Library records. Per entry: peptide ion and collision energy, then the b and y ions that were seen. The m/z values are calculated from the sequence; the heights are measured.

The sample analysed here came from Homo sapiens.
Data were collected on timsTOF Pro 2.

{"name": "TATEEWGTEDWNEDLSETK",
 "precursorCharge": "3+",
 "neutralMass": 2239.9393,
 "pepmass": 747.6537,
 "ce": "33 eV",
 "mzs": [377.203,464.235,468.219,532.225,577.319,683.294,692.346,718.304,733.818,775.326,821.389,855.368,876.373,919.889,935.432,1120.443,1121.511,1236.538,1306.522],
 "intensities": [63,56,57,80,56,54,100,50,70,36,40,50,60,60,37,32,34,5,23],
 "assignment": ["y3","y4","y8^2","b5","y5","y11^2","y6","b6","y12^2","b7","y7","y14^2","b8","y15^2","y8","b10","y9","y10","b11"]}

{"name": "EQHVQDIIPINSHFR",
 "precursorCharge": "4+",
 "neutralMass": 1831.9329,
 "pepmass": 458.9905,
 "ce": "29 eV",
 "mzs": [258.108,322.187,387.206,395.167,435.733,459.246,482.248,492.275,494.236,546.278,622.294,660.321,737.321,756.384,773.405,850.405,870.458,963.489,1096.626],
 "intensities": [32,23,53,25,58,37,37,40,47,32,49,100,59,24,41,22,25,24,31],
 "assignment": ["b2","y2","y6^2","b3","y7^2","y3","b8^2","y8^2","b4","y4","b5","y5","b6","b13^2","y6","b7","y7","b8","y9"]}

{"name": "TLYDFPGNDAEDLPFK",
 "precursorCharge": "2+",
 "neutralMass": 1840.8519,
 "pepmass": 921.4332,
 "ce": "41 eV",
 "mzs": [294.181,378.202,391.234,493.229,504.318,619.345,640.298,819.425,908.415,934.452,1105.516,1202.569,1451.633,1464.664],
 "intensities": [61,26,54,34,59,42,100,55,26,27,31,21,38,39],
 "assignment": ["y2","b3","y3","b4","y4","y5","b5","y7","b8","y8","y10","y11","b13","y13"]}

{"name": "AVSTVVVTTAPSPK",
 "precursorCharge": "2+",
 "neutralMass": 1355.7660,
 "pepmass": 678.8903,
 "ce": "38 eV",
 "mzs": [258.145,331.198,359.193,428.250,458.261,499.287,557.329,600.335,701.383,757.445,800.451,899.520,998.588,1099.636,1186.668],
 "intensities": [83,44,61,46,34,54,45,66,50,32,100,47,12,41,44],
 "assignment": ["b3","y3","b4","y4","b5","y5","b6","y6","y7","b8","y8","y9","y10","y11","y12"]}

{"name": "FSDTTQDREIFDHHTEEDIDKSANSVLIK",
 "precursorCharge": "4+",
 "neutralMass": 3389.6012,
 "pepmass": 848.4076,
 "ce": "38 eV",
 "mzs": [373.281,559.381,594.353,673.424,744.461,831.493,865.382,899.963,1044.948,1074.615,1102.462],
 "intensities": [45,49,100,47,32,47,80,61,70,22,97],
 "assignment": ["y3","y5","y11^2","y6","y7","y8","b14^2","y16^2","b17^2","y10","b18^2"]}

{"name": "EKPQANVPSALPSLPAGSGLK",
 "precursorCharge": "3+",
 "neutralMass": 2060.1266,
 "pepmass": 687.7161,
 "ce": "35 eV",
 "mzs": [315.184,317.218,355.198,404.250,432.732,461.272,463.769,476.248,483.256,511.767,532.309,554.293,568.309,599.346,629.362,647.872,660.351,668.336,742.446,767.405,829.449,829.478,864.457,902.502,926.531,951.489,1022.527,1039.615,1110.652,1135.611,1294.737,1432.779],
 "intensities": [20,7,13,11,17,31,100,14,17,21,15,12,25,14,59,24,11,10,18,34,3,35,13,21,64,17,24,8,5,5,8,10],
 "assignment": ["y7^2","y3","b3","y4","b8^2","y5","y10^2","b9^2","b4","b10^2","y6","b5","b11^2","y13^2","y7","y14^2","b13^2","b6","y8","b7","b17^2","y9","b8","y19^2","y10","b9","b10","y11","y12","b11","y14","b14"]}

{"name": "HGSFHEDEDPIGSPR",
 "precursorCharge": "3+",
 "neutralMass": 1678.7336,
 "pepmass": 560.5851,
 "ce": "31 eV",
 "mzs": [313.685,371.198,405.662,416.225,429.188,527.697,529.309,566.247,626.284,626.362,632.765,741.389,743.334,771.845,810.317,870.432,939.359,985.458,1054.386,1114.501],
 "intensities": [6,50,69,66,96,29,100,44,58,83,61,61,61,46,64,64,36,39,30,39],
 "assignment": ["y6^2","y7^2","b7^2","y4","b4","b9^2","y5","b5","y11^2","y6","b11^2","y7","y13^2","y14^2","b7","y8","b8","y9","b9","y10"]}

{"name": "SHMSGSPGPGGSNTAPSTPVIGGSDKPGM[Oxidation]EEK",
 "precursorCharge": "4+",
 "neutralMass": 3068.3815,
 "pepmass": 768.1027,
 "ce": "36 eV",
 "mzs": [225.098,356.139,448.190,587.224,627.762,706.308,741.298,872.925,895.373,908.443,952.394,1036.462,1150.505],
 "intensities": [49,70,59,41,100,41,38,82,40,89,29,50,31],
 "assignment": ["b2","b3","b10^2","b6","b14^2","y6","b8","y17^2","b10","y18^2","b11","y9","y11"]}

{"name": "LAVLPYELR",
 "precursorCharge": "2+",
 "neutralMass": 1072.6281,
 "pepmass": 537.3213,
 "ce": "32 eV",
 "mzs": [284.197,288.203,417.246,580.309,677.362,790.446,889.514,960.551],
 "intensities": [11,13,16,10,100,11,33,14],
 "assignment": ["b3","y2","y3","y4","y5","y6","y7","y8"]}

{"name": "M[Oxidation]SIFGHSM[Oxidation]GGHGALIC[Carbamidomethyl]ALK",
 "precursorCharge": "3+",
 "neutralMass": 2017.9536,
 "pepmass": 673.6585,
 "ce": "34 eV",
 "mzs": [235.075,260.197,345.157,348.159,491.779,495.227,587.742,604.349,651.771,665.834,717.433,734.363,762.874,764.855,788.470,836.408,844.871,845.491,880.389,892.950,936.466,980.396,1037.418,1096.593],
 "intensities": [30,52,71,100,96,93,59,76,88,89,44,89,62,61,31,69,41,97,51,43,80,40,38,22],
 "assignment": ["b2","y2","b6^2","b3","y9^2","b4","b11^2","y5","b13^2","y13^2","y6","y14^2","y15^2","b15^2","y7","y16^2","b16^2","y8","b17^2","y17^2","y18^2","b9","b10","y11"]}